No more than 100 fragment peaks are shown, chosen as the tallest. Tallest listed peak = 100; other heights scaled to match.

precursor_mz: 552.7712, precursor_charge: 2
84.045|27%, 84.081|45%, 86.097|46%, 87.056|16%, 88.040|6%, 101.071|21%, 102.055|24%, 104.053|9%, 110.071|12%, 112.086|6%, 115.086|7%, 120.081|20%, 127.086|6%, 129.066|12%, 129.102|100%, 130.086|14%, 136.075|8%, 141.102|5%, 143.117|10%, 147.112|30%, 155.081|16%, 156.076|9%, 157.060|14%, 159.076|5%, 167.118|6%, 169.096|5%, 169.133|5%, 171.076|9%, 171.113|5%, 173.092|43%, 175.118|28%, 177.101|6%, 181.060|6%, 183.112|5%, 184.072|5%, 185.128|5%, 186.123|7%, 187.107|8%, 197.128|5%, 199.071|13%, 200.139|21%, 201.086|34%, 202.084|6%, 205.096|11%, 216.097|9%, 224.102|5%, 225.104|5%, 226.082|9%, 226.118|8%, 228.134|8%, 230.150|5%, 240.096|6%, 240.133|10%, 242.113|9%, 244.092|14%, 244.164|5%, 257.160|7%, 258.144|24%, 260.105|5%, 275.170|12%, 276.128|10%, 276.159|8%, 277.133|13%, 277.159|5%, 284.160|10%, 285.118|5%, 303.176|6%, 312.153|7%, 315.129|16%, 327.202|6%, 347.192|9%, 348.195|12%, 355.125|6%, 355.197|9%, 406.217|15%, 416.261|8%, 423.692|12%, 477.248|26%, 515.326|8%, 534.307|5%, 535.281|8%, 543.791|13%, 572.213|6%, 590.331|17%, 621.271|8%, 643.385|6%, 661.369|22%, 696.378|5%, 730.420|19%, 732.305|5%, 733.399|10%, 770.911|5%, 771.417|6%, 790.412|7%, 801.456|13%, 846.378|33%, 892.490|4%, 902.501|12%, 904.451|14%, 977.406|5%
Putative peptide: AENEALAMQK
Certainty: 99%
Formula: C45H77N13O17S
Calculated monoisotopic mass: 1103.5281 Da
Error: -0.2 ppm
Matched intensity: 44%
Bond coverage: 7 of 9
Organism: Mus musculus
Precursor neutral mass: 1103.528 Da
Peak identities: 84.05 -> imm. E-H2O, 84.08 -> imm. K-NH3, 86.10 -> imm. L/I, 87.06 -> imm. N, 101.07 -> imm. Q, 102.06 -> imm. E, 104.05 -> imm. M, 129.10 -> y1-H2O, 130.09 -> y1-NH3, 147.11 -> y1, 173.09 -> a2, 201.09 -> b2, 257.16 -> y2-H2O, 258.14 -> y2-NH3, 275.17 -> y2, 315.13 -> b3, 477.25 -> y4, 590.33 -> y5, 661.37 -> y6, 790.41 -> y7, 904.45 -> y8

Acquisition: The sample under study is from Mus musculus. Experimental condition: genotype: wild type. Protease: trypsin. The instrument in this experiment was Q Exactive Plus; ions were fragmented by HCD.